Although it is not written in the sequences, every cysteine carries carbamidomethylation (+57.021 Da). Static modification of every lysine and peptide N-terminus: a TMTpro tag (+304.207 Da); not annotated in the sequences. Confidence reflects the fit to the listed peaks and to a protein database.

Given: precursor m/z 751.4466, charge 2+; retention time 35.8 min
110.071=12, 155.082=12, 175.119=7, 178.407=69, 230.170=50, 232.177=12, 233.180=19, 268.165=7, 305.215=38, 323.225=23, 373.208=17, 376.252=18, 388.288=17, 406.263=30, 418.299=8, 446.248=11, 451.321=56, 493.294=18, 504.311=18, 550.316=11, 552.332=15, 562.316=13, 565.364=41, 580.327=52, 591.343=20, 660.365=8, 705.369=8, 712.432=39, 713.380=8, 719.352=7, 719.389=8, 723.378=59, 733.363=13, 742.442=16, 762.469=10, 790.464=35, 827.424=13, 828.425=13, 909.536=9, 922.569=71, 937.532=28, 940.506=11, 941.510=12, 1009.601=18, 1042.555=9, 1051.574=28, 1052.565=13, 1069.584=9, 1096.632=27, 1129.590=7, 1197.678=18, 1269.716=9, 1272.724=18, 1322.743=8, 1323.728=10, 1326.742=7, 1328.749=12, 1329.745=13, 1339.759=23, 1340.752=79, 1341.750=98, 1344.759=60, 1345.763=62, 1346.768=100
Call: TSSPLFNK [99%]
Monoisotopic mass: 1500.8797 Da
Backbone bonds with an ion: 6 of 7
Source protein: Uncharacterized protein KIAA1671 (KIAA1671, Q9BY89)
Residues: 126-133
Taxon: Homo sapiens
Order taken from the database: P4-L5
Annotation:
ion	m/z
whole tag	305.215
b1	406.263
y1	451.321
b2	493.294
a3	552.332
b3-H2O	562.316
y2	565.364
b3	580.327
y3	712.432
precursor-H2O++	742.442
a5	762.469
b5	790.464
a6	909.536
y5	922.569
b6	937.532
y6	1009.601
b7	1051.574
y7	1096.632

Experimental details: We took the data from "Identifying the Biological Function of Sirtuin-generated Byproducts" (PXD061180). Material from Homo sapiens was analysed. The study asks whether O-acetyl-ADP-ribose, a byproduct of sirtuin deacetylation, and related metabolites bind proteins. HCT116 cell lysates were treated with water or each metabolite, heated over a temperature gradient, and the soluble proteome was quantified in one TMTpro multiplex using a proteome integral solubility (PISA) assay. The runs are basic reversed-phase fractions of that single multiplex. Experimental condition: strain: HCT116; material: cell lysate; extract: soluble fraction after 48-58 °C heat gradient; multiplexed treatments: water control, O-acetyl-ADP-ribose, ADP-ribose, nicotinamide, NAD, AMP (1 mM each). Peptides were generated by digestion with trypsin. Mass spectrometer: Orbitrap Fusion Lumos. Fragmentation method: HCD.